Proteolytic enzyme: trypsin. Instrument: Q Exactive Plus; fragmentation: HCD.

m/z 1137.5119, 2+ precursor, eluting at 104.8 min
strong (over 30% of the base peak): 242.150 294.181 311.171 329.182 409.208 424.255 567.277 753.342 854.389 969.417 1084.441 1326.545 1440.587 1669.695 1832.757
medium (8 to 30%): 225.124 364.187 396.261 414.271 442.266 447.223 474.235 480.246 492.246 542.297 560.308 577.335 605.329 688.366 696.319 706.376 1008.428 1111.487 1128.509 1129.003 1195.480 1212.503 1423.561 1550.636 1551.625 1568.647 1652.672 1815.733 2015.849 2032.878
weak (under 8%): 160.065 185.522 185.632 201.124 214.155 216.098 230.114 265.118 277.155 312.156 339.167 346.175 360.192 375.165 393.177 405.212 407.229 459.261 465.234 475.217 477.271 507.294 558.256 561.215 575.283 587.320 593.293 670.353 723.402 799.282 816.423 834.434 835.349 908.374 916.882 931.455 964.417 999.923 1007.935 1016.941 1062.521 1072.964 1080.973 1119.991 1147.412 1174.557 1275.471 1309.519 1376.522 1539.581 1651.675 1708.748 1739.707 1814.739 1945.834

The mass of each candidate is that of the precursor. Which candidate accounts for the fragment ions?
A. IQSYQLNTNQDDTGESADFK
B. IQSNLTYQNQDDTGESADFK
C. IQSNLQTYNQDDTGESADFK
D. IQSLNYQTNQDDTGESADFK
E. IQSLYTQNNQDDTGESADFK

Best fit: E

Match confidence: 99%
Peaks accounted for: y2 at 294.181 | y3 at 409.208 | y4 at 480.246 | y5 at 567.277 | y6 at 696.319 | y7 at 753.342 | y8 at 854.389 | y9 at 969.417 | y10 at 1084.441 | y11 at 1212.503 | y12 at 1326.545 | y13 at 1440.587 | y14 at 1568.647 | y15 at 1669.695 | y15++ at 835.349 | y16 at 1832.757 | y16++ at 916.882 | y17 at 1945.834 | y18 at 2032.878 | y18++ at 1016.941 | y19++ at 1080.973 | b2 at 242.150 | b3 at 329.182 | b4 at 442.266 | b5 at 605.329 | b6 at 706.376 | b7 at 834.434 | b9 at 1062.521 | y2-NH3 at 277.155 | y11-NH3 at 1195.480 | y12-NH3 at 1309.519 | y13-NH3 at 1423.561 | y14-H2O at 1550.636 | y14-NH3 at 1551.625 | y15-H2O at 1651.675 | y15-NH3 at 1652.672 | y16-H2O at 1814.739 | y16-NH3 at 1815.733 | y16-NH3++ at 908.374 | y17-H2O++ at 964.417 | y18-NH3 at 2015.849 | y18-H2O++ at 1007.935 | y18-NH3++ at 1008.428 | b2-NH3 at 225.124 | b3-H2O at 311.171 | b3-NH3 at 312.156 | b4-H2O at 424.255 | b5-H2O at 587.320 | b6-H2O at 688.366 | b7-H2O at 816.423 | b8-NH3 at 931.455 | a2 at 214.155 | a4 at 414.271 | a5 at 577.335 | prec-H2O++ at 1128.509 | prec-NH3++ at 1129.003 | internal SL at 201.124 | internal QS at 216.098 | internal TQ at 230.114 | internal YT at 265.118 | internal SLY-H2O at 346.175 | internal SLY at 364.187 | internal YTQ-H2O at 375.165 | internal YTQ at 393.177 | internal SLYT at 465.234 | internal QSLY at 492.246